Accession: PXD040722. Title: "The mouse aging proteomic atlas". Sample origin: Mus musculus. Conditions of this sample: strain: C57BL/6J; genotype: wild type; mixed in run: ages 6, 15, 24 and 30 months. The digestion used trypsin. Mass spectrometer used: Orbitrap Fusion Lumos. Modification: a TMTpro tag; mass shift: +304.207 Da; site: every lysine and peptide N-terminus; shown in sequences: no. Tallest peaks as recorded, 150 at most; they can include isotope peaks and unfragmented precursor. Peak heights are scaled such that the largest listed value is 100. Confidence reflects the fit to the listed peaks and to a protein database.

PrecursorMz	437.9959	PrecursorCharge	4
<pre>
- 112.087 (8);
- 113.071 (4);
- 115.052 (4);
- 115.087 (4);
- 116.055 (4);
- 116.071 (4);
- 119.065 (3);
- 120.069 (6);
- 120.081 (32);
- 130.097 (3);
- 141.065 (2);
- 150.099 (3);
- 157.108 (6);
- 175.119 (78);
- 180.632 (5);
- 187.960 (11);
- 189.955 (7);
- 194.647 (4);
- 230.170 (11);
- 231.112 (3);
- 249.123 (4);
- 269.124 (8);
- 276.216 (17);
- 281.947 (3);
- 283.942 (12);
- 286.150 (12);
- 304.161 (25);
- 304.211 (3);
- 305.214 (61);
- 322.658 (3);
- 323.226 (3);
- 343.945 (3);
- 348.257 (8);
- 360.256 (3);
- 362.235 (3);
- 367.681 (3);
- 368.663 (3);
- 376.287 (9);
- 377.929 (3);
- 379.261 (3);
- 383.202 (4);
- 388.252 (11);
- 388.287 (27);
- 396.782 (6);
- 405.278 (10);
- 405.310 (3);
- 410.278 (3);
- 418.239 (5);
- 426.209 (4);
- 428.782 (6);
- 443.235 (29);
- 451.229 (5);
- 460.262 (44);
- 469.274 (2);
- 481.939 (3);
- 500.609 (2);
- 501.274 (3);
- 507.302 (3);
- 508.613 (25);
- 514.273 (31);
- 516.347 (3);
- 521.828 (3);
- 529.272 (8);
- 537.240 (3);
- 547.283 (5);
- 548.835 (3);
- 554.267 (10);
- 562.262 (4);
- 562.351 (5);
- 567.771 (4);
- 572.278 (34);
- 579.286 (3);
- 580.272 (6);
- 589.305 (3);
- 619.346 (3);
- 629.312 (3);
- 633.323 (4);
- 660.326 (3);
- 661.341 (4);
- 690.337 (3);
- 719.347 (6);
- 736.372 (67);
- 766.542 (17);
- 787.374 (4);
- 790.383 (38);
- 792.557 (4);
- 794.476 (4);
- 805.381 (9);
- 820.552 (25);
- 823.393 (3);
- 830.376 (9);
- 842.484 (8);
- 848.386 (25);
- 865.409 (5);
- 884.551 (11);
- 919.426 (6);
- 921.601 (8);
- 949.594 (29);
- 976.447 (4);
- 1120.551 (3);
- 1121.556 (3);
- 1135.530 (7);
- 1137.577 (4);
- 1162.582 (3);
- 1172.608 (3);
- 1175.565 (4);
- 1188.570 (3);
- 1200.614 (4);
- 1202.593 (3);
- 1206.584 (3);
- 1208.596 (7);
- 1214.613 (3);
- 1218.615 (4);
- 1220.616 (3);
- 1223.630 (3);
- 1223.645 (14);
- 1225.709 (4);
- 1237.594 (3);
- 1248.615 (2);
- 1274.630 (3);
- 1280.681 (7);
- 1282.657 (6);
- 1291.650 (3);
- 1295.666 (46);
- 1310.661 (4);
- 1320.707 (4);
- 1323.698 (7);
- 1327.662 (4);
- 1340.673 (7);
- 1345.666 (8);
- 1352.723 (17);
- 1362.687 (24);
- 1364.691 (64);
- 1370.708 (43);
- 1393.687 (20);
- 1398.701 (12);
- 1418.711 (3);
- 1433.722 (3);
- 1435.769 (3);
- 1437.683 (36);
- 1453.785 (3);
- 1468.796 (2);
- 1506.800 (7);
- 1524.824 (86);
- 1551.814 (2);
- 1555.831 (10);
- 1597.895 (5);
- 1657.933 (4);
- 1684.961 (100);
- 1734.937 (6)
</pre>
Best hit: M[+15.9949]KEFERER
Chance of being right: 98%
Modifications: oxidation on M1; Chemical formula: C63[13C]14H127N17[15N]4O22S; Monoisotopic mass: 1747.9536 Da; Cleavages seen: 6 of 7; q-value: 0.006; Organism: Mus musculus; Order taken from the database: M1-K2
Peak labels: 112.087 R-NH3 immonium; 120.081 F immonium; 157.108 y1-H2O; 175.119 y1; 286.150 y2-H2O; 304.161 y2; 305.214 cleaved tag; 443.235 y3-NH3; 460.262 y3; 507.302 b3^2; 562.262 int. EFER; 572.278 y4-NH3; 589.305 y4; 719.347 y5-NH3; 736.372 y5; 820.552 b2-CH4SO; 848.386 y6-NH3; 865.409 y6; 884.551 b2; 949.594 b3-CH4SO; 1225.709 b5-CH4SO; 1280.681 y7-NH3